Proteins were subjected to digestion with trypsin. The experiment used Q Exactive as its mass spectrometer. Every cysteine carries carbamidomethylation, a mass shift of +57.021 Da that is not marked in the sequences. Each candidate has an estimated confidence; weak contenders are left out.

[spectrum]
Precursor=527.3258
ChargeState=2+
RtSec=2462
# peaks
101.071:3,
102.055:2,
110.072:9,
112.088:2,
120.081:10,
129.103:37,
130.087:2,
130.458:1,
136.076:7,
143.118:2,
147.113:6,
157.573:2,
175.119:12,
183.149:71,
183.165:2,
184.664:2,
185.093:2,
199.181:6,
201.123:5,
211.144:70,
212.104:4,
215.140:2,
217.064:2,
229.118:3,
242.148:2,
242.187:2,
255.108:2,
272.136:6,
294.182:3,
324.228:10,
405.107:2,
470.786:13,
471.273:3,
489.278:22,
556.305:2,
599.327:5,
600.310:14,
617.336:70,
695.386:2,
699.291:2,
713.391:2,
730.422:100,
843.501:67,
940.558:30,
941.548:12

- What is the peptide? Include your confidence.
  IPLIQTVNR (secure)

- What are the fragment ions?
  730.422 (y6); 183.149 (a2); 211.144 (b2); 617.336 (y5); 843.501 (y7); 940.558 (y8); 489.278 (y4); 600.310 (y5-NH3); 470.786 (y8++); 175.119 (y1); 324.228 (b3); 272.136 (y2-NH3); 599.327 (y5-H2O); 201.123 (int TV); 101.071 (immonium Q); 713.391 (y6-NH3); 242.148 (int IQ); 112.088 (immonium R-NH3)

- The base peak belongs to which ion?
  m/z 730.422 is due to y6, that is, the last 6 residues (IQTVNR), charge 1+.

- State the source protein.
  Protein HflC (TPE_2039, S6A158, Treponema pedis), residues 76 to 84.

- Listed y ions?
  y1, y4, y5, y6, y7 and y8.